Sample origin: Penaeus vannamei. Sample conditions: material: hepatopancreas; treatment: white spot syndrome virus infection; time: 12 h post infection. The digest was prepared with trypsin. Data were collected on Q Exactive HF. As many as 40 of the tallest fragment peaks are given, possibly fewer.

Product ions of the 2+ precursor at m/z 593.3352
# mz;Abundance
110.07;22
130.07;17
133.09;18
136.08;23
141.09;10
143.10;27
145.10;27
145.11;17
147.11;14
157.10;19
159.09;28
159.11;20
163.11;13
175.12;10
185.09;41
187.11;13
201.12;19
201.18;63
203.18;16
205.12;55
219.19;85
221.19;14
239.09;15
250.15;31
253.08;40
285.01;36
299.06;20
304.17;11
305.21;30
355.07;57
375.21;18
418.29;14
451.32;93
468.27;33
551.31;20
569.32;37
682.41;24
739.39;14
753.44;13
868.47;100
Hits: {"[iTRAQ8plex]-YTIADISV": "near certain, 99%"}
Mods: an iTRAQ 8-plex tag on the N-terminus; Monoisotopic mass: 1184.6596 Da; Precursor error: -3.1 ppm; Share of listed intensity explained: 30%; Bonds covered: 6 of 7; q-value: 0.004; Protein: Glutathione S-transferase 1 (C7M84_002251, A0A3R7PW98); Residues: 161-168; Species: Penaeus vannamei; Measured neutral mass: 1184.656 Da; Peptide ends: one end was not made by the enzyme
Assignments:
868.47,b(5)
205.12,y(2)
569.32,b(2)
468.27,b(1)
305.21,cleaved tag
682.41,b(3)
136.08,Imm-Y
551.31,b(2)-H2O
187.11,y(2)-H2O
753.44,b(4)